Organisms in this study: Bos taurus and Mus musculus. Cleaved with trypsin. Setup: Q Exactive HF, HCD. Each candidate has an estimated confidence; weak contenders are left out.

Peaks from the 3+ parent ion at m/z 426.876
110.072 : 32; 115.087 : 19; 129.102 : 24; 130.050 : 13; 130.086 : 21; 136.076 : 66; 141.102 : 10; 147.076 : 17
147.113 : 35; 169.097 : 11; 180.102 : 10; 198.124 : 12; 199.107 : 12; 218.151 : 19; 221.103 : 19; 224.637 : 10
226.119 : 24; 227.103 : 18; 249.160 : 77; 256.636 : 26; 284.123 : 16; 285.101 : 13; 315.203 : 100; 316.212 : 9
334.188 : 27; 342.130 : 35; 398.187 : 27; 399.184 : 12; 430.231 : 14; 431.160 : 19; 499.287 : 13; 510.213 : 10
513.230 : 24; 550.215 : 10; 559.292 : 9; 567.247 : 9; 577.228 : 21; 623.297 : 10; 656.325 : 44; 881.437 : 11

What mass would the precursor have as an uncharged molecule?
It comes to 1277.606 Da, via (m/z − 1.00728) × 3.

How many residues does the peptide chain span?
Length: 11 residues.

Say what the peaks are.
147.113 y(1) | 218.151 y(2) | 315.203 y(3) | 430.231 y(4) | 656.325 y(6) | 881.437 y(8) | 398.187 b(3) | 623.297 b(5) | 129.102 y(1)-H2O | 130.086 y(1)-NH3 | 334.188 b(3)-CH4SO | 284.123 int DPA | 342.130 int PED | 510.213 int M[Oxidation]HPQ | 110.072 immonium H

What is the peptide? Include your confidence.
LM[Oxidation]HPQPEDPAK (prob. 0.99)

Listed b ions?
b3 and b5.

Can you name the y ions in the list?
y1, y2, y3, y4, y6 and y8.

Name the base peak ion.
The ion at m/z 315.203 is y(3), corresponding to the last 3 residues (PAK), charge 1+.